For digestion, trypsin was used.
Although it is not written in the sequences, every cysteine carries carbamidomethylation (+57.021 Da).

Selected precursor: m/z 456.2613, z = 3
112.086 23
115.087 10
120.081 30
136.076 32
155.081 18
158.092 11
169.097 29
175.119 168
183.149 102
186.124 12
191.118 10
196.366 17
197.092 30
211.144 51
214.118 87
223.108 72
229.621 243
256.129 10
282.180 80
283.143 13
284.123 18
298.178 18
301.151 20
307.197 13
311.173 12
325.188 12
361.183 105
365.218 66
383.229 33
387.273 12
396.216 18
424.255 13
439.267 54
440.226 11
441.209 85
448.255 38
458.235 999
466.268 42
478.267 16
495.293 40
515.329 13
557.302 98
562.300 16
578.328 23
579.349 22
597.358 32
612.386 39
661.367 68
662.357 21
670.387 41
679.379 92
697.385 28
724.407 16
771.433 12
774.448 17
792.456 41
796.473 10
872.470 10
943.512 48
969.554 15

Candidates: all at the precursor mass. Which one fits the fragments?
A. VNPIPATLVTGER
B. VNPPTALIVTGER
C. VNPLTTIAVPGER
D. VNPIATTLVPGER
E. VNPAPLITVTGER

D, namely VNPIATTLVPGER.

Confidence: confident
Fragment matches: 458.235 [y4]; 229.621 [y4++]; 175.119 [y1]; 361.183 [y3]; 183.149 [int(PI-CO)]; 557.302 [y5]; 679.379 [b7-H2O]; 214.118 [b2]; 441.209 [y4-NH3]; 282.180 [int(PIA)]; 211.144 [int(PI)]; 943.512 [y9]; 792.456 [b8-H2O]; 670.387 [y6]; 495.293 [b5]; 383.229 [int(PIAT)]; 597.358 [int(PIATTL)]; 197.092 [b2-NH3]; 697.385 [b7]; 112.086 [imm. R-NH3]; 578.328 [b6-H2O]; 155.081 [int(PG)]; 284.123 [int(PGE)]; 478.267 [b5-NH3]; 424.255 [b4]; 325.188 [int(NPI)]; 311.173 [b3]; 771.433 [y7]; 186.124 [a2]; 158.092 [y1-NH3]; 440.226 [y4-H2O]